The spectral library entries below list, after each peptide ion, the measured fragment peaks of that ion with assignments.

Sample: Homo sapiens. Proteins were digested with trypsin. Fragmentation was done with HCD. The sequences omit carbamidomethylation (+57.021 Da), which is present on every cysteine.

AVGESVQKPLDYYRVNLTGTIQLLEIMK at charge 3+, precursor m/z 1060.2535
129.103	15	y1-H2O
143.119	17	a2
147.114	18	y1
175.120	12	?
239.152	12	?
240.136	16	?
278.155	32	y2
357.180	12	b4
391.240	18	y3
444.213	11	b5
520.285	17	y4
525.269	13	b6-H2O
671.343	11	b7
816.462	15	?
850.135	12	?
874.497	11	?
941.536	14	?
942.523	11	?
1003.556	23	y26(3+)
1003.878	32	?
1028.077	27	y17(2+)
1054.594	24	?
1087.569	13	b20-H2O(2+)
1096.577	12	b20(2+)
1124.606	14	b11
1153.123	15	b21(2+)
1182.647	11	?
1190.661	100	y20(2+)
1217.167	28	b22(2+)
1217.642	22	?
1246.691	11	?
1254.720	47	y21(2+)
1255.205	43	?
1273.693	16	b23(2+)
1309.719	13	y22-H2O(2+)
1310.216	24	y22-NH3(2+)
1318.744	21	y22(2+)
1394.770	21	b25(2+)
1395.779	22	?
1412.296	16	?
Confidence in the match: 99%

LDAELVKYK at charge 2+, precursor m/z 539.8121
120.081	100	?
129.103	45	y1-H2O
136.076	8	Imm-Y
147.113	9	y1
183.114	10	?
186.092	16	?
201.087	9	internal-AE
201.123	37	a2
215.139	18	internal-EL-CO
229.119	72	b2
243.134	9	internal-EL
249.124	50	?
255.019	16	?
277.119	31	?
284.010	41	?
300.156	16	b3
301.060	22	?
310.178	22	y2
374.904	9	?
375.901	7	?
376.902	16	?
417.714	24	?
425.756	27	y7(2+)
429.199	18	b4
432.721	17	?
438.271	31	y3
453.884	13	?
454.881	36	?
454.976	21	?
464.960	35	?
483.269	26	y8(2+)
496.995	25	?
528.269	9	?
537.340	32	y4
650.424	56	y5
662.297	8	?
692.274	9	?
779.478	28	?
850.503	64	y7
965.534	46	y8
Confidence in the match: 99%